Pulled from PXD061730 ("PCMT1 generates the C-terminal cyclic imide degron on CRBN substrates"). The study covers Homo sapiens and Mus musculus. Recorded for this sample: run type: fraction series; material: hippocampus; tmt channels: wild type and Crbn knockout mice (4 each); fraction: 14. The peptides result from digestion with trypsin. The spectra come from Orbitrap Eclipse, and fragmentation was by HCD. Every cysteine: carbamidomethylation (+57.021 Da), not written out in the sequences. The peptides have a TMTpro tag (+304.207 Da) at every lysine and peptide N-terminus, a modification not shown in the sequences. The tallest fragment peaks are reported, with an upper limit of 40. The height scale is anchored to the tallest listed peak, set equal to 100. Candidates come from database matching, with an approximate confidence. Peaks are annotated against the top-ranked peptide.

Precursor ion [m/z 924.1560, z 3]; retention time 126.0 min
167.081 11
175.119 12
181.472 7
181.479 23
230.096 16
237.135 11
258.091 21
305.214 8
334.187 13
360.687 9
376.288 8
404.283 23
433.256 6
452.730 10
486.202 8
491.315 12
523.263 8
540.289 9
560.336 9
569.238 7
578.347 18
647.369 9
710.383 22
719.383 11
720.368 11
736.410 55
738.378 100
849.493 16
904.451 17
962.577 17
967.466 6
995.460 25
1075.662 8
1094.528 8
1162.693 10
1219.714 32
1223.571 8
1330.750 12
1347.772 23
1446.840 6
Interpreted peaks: 175.119 y1, 230.096 int CP-CO, 237.135 int VH, 258.091 int CP, 305.214 tag ion, 334.187 int PVH, 376.288 a1, 404.283 b1, 433.256 int PVHV, 486.202 int PCVE, 491.315 b2, 523.263 y4-NH3, 540.289 y4, 560.336 b3-H2O, 578.347 b3, 710.383 a4, 719.383 y6-NH3, 720.368 b4-H2O, 736.410 y6, 738.378 b4, 849.493 y7, 962.577 y8, 967.466 a6, 995.460 b6, 1075.662 y9, 1094.528 b7, 1162.693 y10, 1219.714 y11, 1223.571 b8, 1330.750 y12-NH3, 1347.772 y12, 1446.840 y13
Candidates:
- VSSCPCVETVQGSLLIPVHVER	secure, 99%
Mods: only the fixed ones | Molecular formula: C113[13C]7H201N31[15N]2O37S2 | Explained intensity: 86% | Cleavages seen: 17 of 21 | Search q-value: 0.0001 | Neutral mass: 2769.446 Da